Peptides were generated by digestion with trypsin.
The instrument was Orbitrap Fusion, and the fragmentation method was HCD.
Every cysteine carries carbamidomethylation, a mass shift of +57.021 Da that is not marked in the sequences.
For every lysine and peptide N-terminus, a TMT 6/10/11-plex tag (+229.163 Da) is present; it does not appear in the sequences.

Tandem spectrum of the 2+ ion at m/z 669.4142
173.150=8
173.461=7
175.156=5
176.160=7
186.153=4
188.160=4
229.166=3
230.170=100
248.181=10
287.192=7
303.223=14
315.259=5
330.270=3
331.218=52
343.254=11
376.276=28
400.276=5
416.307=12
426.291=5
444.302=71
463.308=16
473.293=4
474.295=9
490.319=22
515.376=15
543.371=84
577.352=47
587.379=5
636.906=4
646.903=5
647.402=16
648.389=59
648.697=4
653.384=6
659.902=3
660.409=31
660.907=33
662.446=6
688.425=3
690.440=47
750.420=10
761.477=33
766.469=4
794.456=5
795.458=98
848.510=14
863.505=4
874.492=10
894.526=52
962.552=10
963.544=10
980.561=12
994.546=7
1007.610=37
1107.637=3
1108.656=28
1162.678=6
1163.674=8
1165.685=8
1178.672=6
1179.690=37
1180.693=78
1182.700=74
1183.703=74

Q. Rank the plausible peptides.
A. TLVFASNK
Estimated probability: 99%
Alternative assignments: -

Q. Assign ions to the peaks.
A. intact tag = 230.17; a1 = 303.22; b1 = 331.22; y1 = 376.28; a2 = 416.31; b2-H2O = 426.29; b2 = 444.30; y2-NH3 = 473.29; y2 = 490.32; a3 = 515.38; b3 = 543.37; y3 = 577.35; y4 = 648.39; prec-H2O 2+ = 660.41; prec-NH3 2+ = 660.91; a4 = 662.45; b4 = 690.44; b5 = 761.48; y5 = 795.46; b6 = 848.51; y6 = 894.53; b7 = 962.55; y7 = 1007.61

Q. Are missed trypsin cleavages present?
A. Missed cleavages: none.

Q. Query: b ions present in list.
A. b1, b2, b3, b4, b5, b6 and b7.